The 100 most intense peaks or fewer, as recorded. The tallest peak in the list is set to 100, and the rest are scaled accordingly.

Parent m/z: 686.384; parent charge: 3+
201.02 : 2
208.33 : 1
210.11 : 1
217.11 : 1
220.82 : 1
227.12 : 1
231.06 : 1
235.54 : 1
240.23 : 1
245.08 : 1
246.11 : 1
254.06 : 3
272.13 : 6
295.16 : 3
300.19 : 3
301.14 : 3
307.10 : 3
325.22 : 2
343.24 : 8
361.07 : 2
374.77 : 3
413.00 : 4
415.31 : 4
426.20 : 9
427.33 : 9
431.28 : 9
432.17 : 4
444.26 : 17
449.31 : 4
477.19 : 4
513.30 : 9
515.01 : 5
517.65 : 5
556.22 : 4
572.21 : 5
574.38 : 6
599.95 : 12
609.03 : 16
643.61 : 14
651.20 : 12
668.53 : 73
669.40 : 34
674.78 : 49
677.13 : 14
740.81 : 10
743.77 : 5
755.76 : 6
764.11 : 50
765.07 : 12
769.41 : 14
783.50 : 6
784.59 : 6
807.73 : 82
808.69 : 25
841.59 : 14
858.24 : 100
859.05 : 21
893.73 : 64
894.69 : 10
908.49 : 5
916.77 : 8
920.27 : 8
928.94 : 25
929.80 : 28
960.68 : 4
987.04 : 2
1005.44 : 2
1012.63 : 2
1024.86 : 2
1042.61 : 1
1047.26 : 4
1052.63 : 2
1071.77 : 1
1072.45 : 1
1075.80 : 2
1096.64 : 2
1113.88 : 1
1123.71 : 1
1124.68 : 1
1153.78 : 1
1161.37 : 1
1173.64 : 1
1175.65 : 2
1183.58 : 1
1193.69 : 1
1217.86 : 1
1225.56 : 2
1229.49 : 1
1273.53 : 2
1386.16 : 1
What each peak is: 574.38 = y(6)+, 784.59 = y(8)+, 841.59 = y(9)+, 764.11 = y(16)++, 807.73 = y(17)++, 858.24 = y(18)++, 893.73 = y(19)++, 928.94 = y(20)++, 643.61 = y(21)+++, 201.02 = b(2)+, 272.13 = b(3)+, 343.24 = b(4)+, 444.26 = b(5)+, 609.03 = b(13)++, 254.06 = b(3)-H2O+, 325.22 = b(4)-H2O+, 426.20 = b(5)-H2O+, 513.30 = b(6)-H2O+, 599.95 = b(13)-H2O++, 677.13 = b(15)-H2O++
ID: (+42.01)-SAAATSPAPHLVAGPLLGTVGK
ID confidence: tentative, 40%
Other contenders: something else (tentative, 60%)

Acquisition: organism=Homo sapiens. Recorded for this sample: strain: MCF-7; material: cells; extract: immunoprecipitate, in-gel trypsin digest. Digestion of the proteins employed trypsin. Fragment masses are of low resolution, good to about 0.5 m/z.